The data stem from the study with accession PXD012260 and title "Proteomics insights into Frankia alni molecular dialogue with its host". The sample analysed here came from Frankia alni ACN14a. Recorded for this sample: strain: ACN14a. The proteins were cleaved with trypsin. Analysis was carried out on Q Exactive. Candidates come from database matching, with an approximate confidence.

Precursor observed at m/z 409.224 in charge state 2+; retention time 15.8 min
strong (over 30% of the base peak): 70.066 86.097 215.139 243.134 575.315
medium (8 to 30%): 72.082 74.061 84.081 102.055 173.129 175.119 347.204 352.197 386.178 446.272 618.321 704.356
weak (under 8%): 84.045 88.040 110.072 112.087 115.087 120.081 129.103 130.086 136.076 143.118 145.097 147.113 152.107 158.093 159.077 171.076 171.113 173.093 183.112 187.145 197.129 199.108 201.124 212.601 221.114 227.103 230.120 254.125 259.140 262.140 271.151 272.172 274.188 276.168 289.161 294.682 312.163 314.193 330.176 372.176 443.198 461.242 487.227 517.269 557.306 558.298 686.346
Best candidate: LEEVATR (confidence 99%)
Modifications: none
Elemental formula: C34H60N10O13
Explained intensity: 65%
Bonds covered: 6 of 6
Protein: SIS domain-containing protein (FRAAL1273, Q0RR87)
Taxon: Frankia alni
Order not shown by the fragments: none
Explained peaks: 86.10 = imm. L/I, 215.14 = a2, 575.32 = y5, 243.13 = b2, 175.12 = y1, 446.27 = y4, 347.20 = y3, 74.06 = imm. T, 102.06 = imm. E, 72.08 = imm. V, 704.36 = y6, 112.09 = imm. R-NH3, 158.09 = y1-NH3, 276.17 = y2, 557.31 = y5-H2O, 84.05 = imm. E-H2O, 259.14 = y2-NH3, 143.12 = VA-CO internal, 145.10 = AT-CO internal, 330.18 = y3-NH3, 173.09 = AT internal, 372.18 = b3, 686.35 = y6-H2O, 171.11 = VA internal